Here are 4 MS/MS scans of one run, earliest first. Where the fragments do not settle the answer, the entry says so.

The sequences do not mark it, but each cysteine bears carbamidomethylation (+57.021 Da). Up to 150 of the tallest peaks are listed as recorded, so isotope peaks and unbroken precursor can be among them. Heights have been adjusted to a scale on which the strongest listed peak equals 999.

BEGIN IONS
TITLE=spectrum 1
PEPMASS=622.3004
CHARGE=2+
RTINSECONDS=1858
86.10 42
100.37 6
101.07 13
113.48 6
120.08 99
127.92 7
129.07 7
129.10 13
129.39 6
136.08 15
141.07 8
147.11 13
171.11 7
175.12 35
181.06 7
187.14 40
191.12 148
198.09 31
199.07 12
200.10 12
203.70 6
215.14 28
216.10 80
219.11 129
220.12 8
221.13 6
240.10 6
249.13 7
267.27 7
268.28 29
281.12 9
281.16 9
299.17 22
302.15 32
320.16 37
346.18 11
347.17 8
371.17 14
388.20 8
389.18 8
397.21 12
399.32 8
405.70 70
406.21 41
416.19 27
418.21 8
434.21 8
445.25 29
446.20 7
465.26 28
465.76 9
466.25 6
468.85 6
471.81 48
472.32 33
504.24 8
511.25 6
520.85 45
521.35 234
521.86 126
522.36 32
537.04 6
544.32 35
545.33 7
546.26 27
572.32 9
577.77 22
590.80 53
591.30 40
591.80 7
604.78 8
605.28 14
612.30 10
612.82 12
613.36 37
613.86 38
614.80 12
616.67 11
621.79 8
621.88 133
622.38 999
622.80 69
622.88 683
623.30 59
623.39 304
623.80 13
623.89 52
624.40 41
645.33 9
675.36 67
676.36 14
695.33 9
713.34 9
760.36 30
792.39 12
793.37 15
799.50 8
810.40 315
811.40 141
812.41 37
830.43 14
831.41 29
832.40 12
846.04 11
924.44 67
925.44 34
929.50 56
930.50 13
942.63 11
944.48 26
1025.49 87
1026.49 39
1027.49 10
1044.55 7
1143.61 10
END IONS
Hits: {"AFTNPTTNSYK": "99%"}
Peak identities: imm(F) = 120.08, y1-H2O = 129.10, imm(Y) = 136.08, y1 = 147.11, a2 = 191.12, TN-H2O internal = 198.09, TN internal = 216.10, b2 = 219.11, b2 M+1 = 220.12, b3-H2O = 302.15, b3 = 320.16, y3 = 397.21, y7++ = 405.70, a4 = 406.21, b4-H2O = 416.19, b4 = 434.21, y9-H2O++ = 504.24, y4 = 511.25, y10-H2O++ = 577.77, y5 = 612.30, y6-H2O = 695.33, y6 = 713.34, y7-H2O = 792.39, y7-NH3 = 793.37, y7 = 810.40, y7 M+1 = 811.40, y7 M+2 = 812.41, y8 = 924.44, y8 M+1 = 925.44, y9 = 1025.49, y9 M+1 = 1026.49, y9 M+2 = 1027.49

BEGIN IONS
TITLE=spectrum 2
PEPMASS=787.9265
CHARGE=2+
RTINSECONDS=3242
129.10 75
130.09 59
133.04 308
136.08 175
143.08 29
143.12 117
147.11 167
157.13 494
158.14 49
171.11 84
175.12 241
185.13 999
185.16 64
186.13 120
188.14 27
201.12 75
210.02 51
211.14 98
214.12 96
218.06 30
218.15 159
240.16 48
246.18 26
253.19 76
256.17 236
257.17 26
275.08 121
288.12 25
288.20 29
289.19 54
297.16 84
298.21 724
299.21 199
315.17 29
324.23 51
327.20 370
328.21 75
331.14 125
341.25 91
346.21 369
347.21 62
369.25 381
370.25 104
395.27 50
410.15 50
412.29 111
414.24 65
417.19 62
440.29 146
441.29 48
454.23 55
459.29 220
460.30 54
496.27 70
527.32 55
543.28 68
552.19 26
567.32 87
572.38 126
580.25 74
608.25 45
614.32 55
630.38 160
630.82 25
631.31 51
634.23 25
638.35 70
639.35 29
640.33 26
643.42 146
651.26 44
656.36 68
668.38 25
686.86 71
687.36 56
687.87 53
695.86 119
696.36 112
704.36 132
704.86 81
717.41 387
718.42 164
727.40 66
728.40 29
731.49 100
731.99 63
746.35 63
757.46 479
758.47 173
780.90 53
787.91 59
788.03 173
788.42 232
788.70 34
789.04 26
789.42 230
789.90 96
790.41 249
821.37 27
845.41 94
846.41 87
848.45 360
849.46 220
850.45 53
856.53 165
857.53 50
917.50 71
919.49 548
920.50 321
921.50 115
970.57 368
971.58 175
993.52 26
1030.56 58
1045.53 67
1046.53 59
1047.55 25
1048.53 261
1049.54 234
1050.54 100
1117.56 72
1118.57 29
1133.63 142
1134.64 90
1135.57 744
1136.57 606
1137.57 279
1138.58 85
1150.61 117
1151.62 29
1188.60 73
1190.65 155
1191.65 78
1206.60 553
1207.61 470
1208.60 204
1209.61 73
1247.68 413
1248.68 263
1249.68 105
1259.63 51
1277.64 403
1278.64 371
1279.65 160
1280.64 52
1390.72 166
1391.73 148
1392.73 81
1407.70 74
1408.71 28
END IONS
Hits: unassigned

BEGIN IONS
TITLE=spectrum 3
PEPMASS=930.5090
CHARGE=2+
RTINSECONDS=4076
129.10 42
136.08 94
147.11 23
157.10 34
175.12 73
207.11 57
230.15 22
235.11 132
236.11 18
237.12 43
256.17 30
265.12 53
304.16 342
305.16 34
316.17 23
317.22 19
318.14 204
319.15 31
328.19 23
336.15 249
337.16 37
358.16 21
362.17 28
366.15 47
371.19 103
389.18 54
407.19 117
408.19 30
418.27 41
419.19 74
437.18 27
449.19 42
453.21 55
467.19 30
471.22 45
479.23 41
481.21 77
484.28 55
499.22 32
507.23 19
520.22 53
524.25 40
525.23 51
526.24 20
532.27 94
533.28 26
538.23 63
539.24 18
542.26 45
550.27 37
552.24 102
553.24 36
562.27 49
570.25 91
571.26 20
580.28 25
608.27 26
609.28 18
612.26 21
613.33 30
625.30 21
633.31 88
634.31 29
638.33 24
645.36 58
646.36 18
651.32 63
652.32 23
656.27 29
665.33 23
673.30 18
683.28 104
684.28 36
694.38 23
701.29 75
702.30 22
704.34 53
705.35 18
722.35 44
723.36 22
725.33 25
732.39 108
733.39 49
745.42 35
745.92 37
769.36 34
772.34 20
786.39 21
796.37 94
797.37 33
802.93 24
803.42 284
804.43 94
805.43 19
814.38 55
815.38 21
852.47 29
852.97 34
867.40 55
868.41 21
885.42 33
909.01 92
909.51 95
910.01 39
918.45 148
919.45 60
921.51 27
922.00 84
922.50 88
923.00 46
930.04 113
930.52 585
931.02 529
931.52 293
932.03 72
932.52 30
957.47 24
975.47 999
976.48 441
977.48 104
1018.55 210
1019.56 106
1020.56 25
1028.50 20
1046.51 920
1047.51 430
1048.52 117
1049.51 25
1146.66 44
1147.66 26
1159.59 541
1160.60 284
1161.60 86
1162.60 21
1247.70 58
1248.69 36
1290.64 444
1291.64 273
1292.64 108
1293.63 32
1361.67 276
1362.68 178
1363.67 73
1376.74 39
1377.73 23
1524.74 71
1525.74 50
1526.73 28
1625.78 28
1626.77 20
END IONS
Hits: {"[+43.0058]-LVDLETKPQVFETGIK": "40%"}
Peak identities: a1 = 129.10, y1 = 147.11, b1 = 157.10, b2 = 256.17, y3 = 317.22, b3 = 371.19, y4 = 418.27, b4 = 484.28, b5 = 613.33, y6 = 694.38, y13++ = 745.42, y14++ = 802.93, y15++ = 852.47, y15++ M+1 = 852.97, y8 = 921.51, precursor-NH3++ = 922.00, precursor-NH3++ M+1 = 922.50, precursor-NH3++ M+2 = 923.00, y9 = 1018.55, y9 M+1 = 1019.56, y9 M+2 = 1020.56, y10 = 1146.66, y10 M+1 = 1147.66, y11 = 1247.70, y11 M+1 = 1248.69, y12 = 1376.74, y12 M+1 = 1377.73

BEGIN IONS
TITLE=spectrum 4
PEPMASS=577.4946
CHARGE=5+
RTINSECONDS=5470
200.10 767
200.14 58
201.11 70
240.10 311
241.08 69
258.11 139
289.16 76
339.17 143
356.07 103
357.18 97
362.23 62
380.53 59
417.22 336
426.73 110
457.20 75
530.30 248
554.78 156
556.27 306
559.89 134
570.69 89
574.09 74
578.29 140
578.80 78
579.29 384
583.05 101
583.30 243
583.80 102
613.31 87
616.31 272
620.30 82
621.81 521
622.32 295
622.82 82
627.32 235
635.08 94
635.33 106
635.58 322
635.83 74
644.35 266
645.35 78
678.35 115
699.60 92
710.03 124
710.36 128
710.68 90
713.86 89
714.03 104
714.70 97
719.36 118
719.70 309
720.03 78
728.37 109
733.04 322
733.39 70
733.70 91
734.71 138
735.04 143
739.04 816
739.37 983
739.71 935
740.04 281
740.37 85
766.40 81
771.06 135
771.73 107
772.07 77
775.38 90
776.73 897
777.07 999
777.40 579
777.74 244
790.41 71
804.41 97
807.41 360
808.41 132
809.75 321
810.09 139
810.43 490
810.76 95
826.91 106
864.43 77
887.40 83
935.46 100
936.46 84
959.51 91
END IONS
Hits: {"AQEQVLSTRPFADALAQVLYNLQNR plus a calcium ion in place of two protons (+37.947 Da), site not determined": "40%"}
Peak identities: b2 = 200.10, b2 M+1 = 201.11, QE-H2O internal = 240.10, QE internal = 258.11, y2 = 289.16, EQV-H2O internal = 339.17, EQV internal = 357.18, y3 = 417.22, y4 = 530.30, b5 = 556.27, precursor-NH3^5 = 574.09, y5-NH3 = 627.32, y5 = 644.35, y5 M+1 = 645.35, y18+++ = 710.03, y18+++ M+1 = 710.36, y19+++ = 739.04, y19+++ M+1 = 739.37, y19+++ M+2 = 739.71, y19+++ M+3 = 740.04, y20+++ = 776.73, y6 = 807.41, y6 M+1 = 808.41, y21+++ = 809.75, y21+++ M+1 = 810.09

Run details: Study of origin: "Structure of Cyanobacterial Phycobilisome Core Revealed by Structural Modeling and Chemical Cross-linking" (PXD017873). organism=Synechocystis sp. PCC 6803 substr. GT-S. Recorded for this sample: treatment: BS3 chemical cross-linking. Proteins were digested with trypsin. Acquisition was done on Q Exactive HF.